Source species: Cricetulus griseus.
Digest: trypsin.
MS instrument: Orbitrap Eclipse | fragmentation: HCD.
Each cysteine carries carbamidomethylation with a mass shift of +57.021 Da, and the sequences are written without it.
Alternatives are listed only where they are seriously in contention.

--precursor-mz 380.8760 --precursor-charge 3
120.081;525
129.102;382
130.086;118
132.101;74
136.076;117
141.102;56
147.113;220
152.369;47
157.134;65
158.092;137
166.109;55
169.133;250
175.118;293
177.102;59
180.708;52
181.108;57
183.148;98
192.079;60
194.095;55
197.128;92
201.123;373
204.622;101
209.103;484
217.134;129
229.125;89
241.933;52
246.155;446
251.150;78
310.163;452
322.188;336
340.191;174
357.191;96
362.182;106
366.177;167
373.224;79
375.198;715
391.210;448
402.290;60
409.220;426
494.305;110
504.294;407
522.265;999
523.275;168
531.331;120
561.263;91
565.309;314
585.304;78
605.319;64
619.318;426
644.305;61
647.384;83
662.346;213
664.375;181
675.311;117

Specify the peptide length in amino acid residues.
Length: 10 residues.

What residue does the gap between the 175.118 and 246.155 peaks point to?
The gap is 71.037, which matches alanine (A), residue mass 71.037.

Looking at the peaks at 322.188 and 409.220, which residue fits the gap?
The distance between the peaks is 87.032, which fits the residue mass of serine (S), 87.032.

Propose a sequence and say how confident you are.
AHLSLPFEAR (confidence 99%)

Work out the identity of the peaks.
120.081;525 immonium F
129.102;382 unassigned
130.086;118 unassigned
132.101;74 unassigned
136.076;117 unassigned
141.102;56 unassigned
147.113;220 unassigned
152.369;47 unassigned
157.134;65 unassigned
158.092;137 y1-NH3
166.109;55 unassigned
169.133;250 unassigned
175.118;293 y1
177.102;59 unassigned
180.708;52 unassigned
181.108;57 a2
183.148;98 unassigned
192.079;60 unassigned
194.095;55 unassigned
197.128;92 unassigned
201.123;373 internal LS
204.622;101 unassigned
209.103;484 b2
217.134;129 unassigned
229.125;89 unassigned
241.933;52 unassigned
246.155;446 y2
251.150;78 internal HL
310.163;452 y5 2+
322.188;336 b3
340.191;174 unassigned
357.191;96 y3-H2O
362.182;106 unassigned
366.177;167 unassigned
373.224;79 unassigned
375.198;715 y3
391.210;448 b4-H2O
402.290;60 unassigned
409.220;426 b4
494.305;110 unassigned
504.294;407 b5-H2O
522.265;999 y4
523.275;168 unassigned
531.331;120 unassigned
561.263;91 unassigned
565.309;314 unassigned
585.304;78 unassigned
605.319;64 unassigned
619.318;426 y5
644.305;61 unassigned
647.384;83 unassigned
662.346;213 unassigned
664.375;181 unassigned
675.311;117 unassigned

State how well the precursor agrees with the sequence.
The theoretical value, m/z 380.8769, yields a relative error of -2.3 ppm.

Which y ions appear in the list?
y1, y2, y3, y4 and y5.

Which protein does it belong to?
Galectin (Lgals8, G3HWD9), residues 180 to 189.

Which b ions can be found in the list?
b2, b3 and b4.